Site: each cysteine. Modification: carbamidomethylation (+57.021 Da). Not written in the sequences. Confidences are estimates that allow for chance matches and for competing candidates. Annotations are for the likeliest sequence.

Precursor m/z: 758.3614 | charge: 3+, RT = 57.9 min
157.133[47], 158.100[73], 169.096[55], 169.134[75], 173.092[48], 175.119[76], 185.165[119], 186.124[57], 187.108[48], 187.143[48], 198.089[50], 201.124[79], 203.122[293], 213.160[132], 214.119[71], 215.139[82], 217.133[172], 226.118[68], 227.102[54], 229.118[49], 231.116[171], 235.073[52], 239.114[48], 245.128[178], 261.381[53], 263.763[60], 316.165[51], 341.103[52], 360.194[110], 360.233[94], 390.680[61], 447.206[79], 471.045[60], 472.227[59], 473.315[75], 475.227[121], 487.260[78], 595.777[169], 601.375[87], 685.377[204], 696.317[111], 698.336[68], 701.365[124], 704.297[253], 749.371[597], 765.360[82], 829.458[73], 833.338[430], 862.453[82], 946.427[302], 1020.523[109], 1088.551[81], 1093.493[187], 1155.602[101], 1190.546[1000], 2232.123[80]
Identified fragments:
| m/z | ion |
|---|---|
| 169.096 | int. SV-18 |
| 173.092 | int. AT |
| 175.119 | y1 |
| 187.108 | int. SV |
| 203.122 | a2 |
| 217.133 | int. PF-28 |
| 231.116 | b2 |
| 235.073 | int. SM[Oxidation] |
| 245.128 | int. PF |
| 447.206 | b4-18 |
| 475.227 | y4 |
| 487.260 | int. PFLE |
| 595.777 | y10^2 |
| 704.297 | y6 |
| 833.338 | y7 |
| 946.427 | y8 |
| 1093.493 | y9 |
| 1190.546 | y10 |
Rank 1: MVFSVATSM[Oxidation]IPFLENDDANR
Assignment confidence: highly likely, 90%
Molecular formula: C98H153N25O33S2 | Cleavages seen: 8 of 19 | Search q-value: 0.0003 | Protein: DNA-directed RNA polymerase subunit beta (rpoB, B0MHE5)

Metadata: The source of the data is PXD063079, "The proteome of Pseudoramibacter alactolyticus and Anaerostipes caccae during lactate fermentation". The study covers Anaerostipes caccae and Pseudoramibacter alactolyticus. Conditions of this sample: material: cells; time: mid-exponential phase. Proteins were cut into peptides with trypsin. For these measurements the instrument was Q Exactive and fragmentation was done by HCD.